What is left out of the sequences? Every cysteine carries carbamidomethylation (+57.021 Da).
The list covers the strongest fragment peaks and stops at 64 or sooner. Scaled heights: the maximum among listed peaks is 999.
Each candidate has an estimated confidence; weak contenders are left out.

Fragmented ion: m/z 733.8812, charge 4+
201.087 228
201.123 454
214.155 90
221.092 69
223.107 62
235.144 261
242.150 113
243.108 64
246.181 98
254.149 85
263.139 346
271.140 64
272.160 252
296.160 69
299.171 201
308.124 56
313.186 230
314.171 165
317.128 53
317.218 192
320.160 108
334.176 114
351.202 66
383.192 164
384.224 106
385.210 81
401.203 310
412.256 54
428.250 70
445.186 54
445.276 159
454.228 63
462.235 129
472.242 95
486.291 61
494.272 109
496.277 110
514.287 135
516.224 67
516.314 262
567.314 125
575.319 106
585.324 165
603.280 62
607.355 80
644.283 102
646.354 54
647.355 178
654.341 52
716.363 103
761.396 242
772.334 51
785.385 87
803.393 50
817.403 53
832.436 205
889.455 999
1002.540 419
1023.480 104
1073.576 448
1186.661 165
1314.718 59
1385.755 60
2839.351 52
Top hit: SLAEIAMSYGYVYVAQIALGANMAQAVK
Confidence: secure, 99%
Lower-ranked matches: none found
Error: +2.8 ppm
Explained intensity: 89%
From protein: Pyruvate:ferredoxin oxidoreductase (nifJ, C7GD83)
Species: Roseburia intestinalis
Observed mass: 2931.496 Da
Order taken from the database: S1-L2, Y9-G10, Y11-V14, V27-K28
What each peak is: 201.09 internal AE, 201.12 b2+, 214.16 internal QI-CO, 221.09 internal YG, 235.14 internal YV-CO, 242.15 internal QI, 243.11 internal GAN, 246.18 y2+, 254.15 b3-H2O+, 263.14 internal YV, 271.14 internal AQA, 272.16 b3+, 296.16 internal LAE-H2O, 299.17 internal VAQ, 308.12 internal SYG, 313.19 internal AQI, 314.17 internal LAE, 317.13 internal ANM, 317.22 y3+, 320.16 internal GYV, 334.18 internal YVA, 383.19 b4-H2O+, 384.22 internal AQIA, 385.21 internal AEIA, 401.20 b4+, 412.26 internal VAQI, 428.25 y4-NH3+, 445.19 internal NMAQ, 445.28 y4+, 462.24 internal YVAQ, 486.29 a5+, 496.28 b5-H2O+, 514.29 b5+, 516.31 y5+, 567.31 b6-H2O+, 585.32 b6+, 647.36 y6+, 716.36 b7+, 761.40 y7+, 785.39 b8-H2O+, 803.39 b8+, 832.44 y8+, 889.46 y9+, 1002.54 y10+, 1023.48 b10+, 1073.58 y11+, 1186.66 y12+, 1314.72 y13+, 1385.76 y14+

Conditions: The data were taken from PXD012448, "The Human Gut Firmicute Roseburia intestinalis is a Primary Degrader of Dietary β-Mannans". Sample species: Roseburia intestinalis L1-82. The digest was prepared with trypsin. Fragment spectra were generated by HCD and measured on Q Exactive.